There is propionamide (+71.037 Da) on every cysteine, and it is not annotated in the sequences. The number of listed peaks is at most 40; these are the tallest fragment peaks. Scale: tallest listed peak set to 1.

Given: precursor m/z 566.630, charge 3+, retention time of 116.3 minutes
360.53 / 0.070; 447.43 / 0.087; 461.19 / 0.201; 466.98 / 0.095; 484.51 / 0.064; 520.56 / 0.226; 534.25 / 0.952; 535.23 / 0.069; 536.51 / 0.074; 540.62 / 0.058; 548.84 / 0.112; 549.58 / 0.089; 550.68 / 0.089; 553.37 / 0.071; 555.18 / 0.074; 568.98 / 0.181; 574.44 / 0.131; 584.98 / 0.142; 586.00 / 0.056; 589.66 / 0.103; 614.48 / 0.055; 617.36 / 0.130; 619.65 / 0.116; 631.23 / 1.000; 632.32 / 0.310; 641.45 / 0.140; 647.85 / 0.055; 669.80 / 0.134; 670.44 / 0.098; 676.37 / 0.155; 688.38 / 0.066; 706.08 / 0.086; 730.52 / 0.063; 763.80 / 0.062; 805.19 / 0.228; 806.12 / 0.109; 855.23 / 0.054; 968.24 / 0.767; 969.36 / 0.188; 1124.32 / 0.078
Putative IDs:
1) SFEQALEYVGITVNK, high
Mods: none | Explained intensity: 65% | Protein: 2-methylserine hydroxymethyltransferase (mshmt, A0A4P9CBU7) | Organism: Eubacterium maltosivorans | Neutral mass: 1696.868 Da
Interpreted peaks: [(447.43, "y8²⁺"), (461.19, "y4"), (484.51, "b8²⁺"), (534.25, "b9²⁺"), (574.44, "y5"), (619.65, "b11²⁺"), (631.23, "y6"), (632.32, "y6 iso1"), (669.80, "b12²⁺"), (676.37, "b6"), (730.52, "y7"), (805.19, "b7"), (968.24, "b8"), (969.36, "b8 iso1"), (1124.32, "b10")]

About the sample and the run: Sample species: Eubacterium maltosivorans. Eubacterium maltosivorans, a human intestinal acetogen, was grown on lactate plus acetate, on H2/CO2, or on glucose to find proteins involved in lactate use and in the Wood-Ljungdahl pathway. Cell proteomes from each growth condition (three biological replicates each) were compared. Cells harvested at late exponential phase; in-stage-tip preparation with DTT reduction, acrylamide alkylation, on-tip trypsin digestion on C18 membranes; nanoLC-MS/MS on an LTQ-Orbitrap XL. Experimental condition: material: cells; time: late exponential phase. Enzymatic digestion was performed using trypsin. Fragmented using CID. Fragments were measured at unit resolution, so match them within 0.5 m/z.